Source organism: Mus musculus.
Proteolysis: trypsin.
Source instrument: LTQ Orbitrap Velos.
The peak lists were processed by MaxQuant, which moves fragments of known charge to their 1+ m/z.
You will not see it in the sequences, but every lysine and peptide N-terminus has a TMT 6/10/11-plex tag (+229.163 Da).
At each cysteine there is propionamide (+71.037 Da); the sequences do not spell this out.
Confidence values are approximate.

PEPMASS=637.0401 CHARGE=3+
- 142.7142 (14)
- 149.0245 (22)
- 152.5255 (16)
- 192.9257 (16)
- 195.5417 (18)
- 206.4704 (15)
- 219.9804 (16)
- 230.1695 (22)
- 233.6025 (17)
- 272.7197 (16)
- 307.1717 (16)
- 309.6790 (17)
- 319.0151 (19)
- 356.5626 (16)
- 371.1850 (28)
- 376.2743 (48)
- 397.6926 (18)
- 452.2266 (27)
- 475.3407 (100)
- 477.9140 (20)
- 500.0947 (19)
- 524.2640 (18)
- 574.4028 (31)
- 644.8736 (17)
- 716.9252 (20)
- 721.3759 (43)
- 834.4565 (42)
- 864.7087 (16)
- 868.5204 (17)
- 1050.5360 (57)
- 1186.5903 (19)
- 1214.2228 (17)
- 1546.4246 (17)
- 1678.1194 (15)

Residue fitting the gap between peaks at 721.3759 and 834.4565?
The distance between the peaks is 113.0806, which fits the residue mass of leucine or isoleucine (L/I), 113.0841.

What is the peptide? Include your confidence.
YQEALSELATVVK 0.99

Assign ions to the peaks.
376.27,y1
475.34,y2
574.40,y3
721.38,b4
834.46,b5
1050.54,b7
230.17,tag ion

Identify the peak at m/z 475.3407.
The peak at m/z 475.3407 is y2: the last 2 residues (VK), charge 1+.

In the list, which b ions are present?
b4, b5 and b7.

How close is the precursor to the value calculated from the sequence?
Theoretical m/z = 637.0397, thus error = +0.6 ppm.